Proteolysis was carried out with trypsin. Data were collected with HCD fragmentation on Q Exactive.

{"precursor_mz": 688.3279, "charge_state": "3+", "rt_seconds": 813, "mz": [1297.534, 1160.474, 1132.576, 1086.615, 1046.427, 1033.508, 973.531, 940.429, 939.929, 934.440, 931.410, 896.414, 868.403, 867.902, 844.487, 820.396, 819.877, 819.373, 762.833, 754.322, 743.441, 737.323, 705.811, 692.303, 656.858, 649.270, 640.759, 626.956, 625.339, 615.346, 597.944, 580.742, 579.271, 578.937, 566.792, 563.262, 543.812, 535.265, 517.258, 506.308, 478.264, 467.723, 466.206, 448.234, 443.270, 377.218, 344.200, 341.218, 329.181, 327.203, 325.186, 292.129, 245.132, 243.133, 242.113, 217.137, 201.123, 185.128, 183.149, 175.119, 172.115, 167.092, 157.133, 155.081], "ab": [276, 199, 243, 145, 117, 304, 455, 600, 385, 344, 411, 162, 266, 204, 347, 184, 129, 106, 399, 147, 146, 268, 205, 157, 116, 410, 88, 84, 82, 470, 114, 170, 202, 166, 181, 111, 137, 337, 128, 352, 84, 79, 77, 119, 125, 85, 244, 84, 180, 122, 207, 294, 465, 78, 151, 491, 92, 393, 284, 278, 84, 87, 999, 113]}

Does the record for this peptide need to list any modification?
Yes: carbamidomethylation on H12.

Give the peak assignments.
175.12 is y1, 535.27 is y5, 737.32 is y7, 931.41 is y8, 466.21 is y8 2+, 1046.43 is y9, 1160.47 is y10, 580.74 is y10 2+, 1297.53 is y11, 649.27 is y11 2+, 705.81 is y12 2+, 762.83 is y13 2+, 819.37 is y14 2+, 867.90 is y15 2+, 896.41 is y16 2+, 597.94 is y16 3+, 939.93 is y17 2+, 626.96 is y17 3+, 185.13 is b2, 329.18 is b4, 1132.58 is b11, 566.79 is b11 2+, 517.26 is y5-H2O, 640.76 is y11-NH3 2+, 754.32 is y13-NH3 2+, 157.13 is a2, 155.08 is GP internal, 201.12 is LS internal, 242.11 is SGP internal, 325.19 is PIN internal, 341.22 is INI internal, 819.88 is y14 2+ iso1, 868.40 is y15 2+ iso1, 940.43 is y17 2+ iso1

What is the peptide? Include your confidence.
ALSGPINIHNDH[Carbamidomethyl]SDTMGAR
Confidence: very likely